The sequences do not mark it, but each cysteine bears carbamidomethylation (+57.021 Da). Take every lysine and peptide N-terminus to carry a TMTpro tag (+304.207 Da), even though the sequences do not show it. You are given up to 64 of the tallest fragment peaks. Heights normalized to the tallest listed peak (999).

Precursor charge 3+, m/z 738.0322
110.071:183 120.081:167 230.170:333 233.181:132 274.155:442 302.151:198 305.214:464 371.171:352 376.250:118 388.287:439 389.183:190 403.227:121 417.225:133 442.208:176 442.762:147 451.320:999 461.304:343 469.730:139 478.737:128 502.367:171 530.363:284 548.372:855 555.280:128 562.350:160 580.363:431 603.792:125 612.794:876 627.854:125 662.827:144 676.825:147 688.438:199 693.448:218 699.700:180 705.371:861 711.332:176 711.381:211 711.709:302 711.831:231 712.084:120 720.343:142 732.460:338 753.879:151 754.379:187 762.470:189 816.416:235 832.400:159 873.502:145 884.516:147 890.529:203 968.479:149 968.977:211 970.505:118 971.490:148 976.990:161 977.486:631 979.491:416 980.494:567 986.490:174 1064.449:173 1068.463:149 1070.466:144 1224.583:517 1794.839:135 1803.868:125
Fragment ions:
451.320 → y1
580.363 → y2
693.448 → y3
417.225 → b4^2
555.280 → b6^2
1224.583 → b7
612.794 → b7^2
676.825 → b8^2
562.350 → y2-H2O
762.470 → y4-H3PO4
890.529 → y5-H3PO4
816.416 → b4-NH3
603.792 → b7-H2O^2
711.332 → b9-H3PO4^2
832.400 → b11-H3PO4^2
705.371 → p-H3PO4^3
120.081 → imm. F
305.214 → whole tag
711.831 → b9-H3PO4^2 M+1
Best candidate: NREEFEDQS[+79.9663]LEK
Posterior probability: 99%
Monoisotopic mass: 2211.0706 Da | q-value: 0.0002

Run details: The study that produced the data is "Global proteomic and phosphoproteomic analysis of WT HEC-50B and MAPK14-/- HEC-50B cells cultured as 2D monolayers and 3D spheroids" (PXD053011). Derived from Homo sapiens. The digest was prepared with trypsin. Peptides were fragmented with HCD and the spectra were recorded on Orbitrap Exploris 480.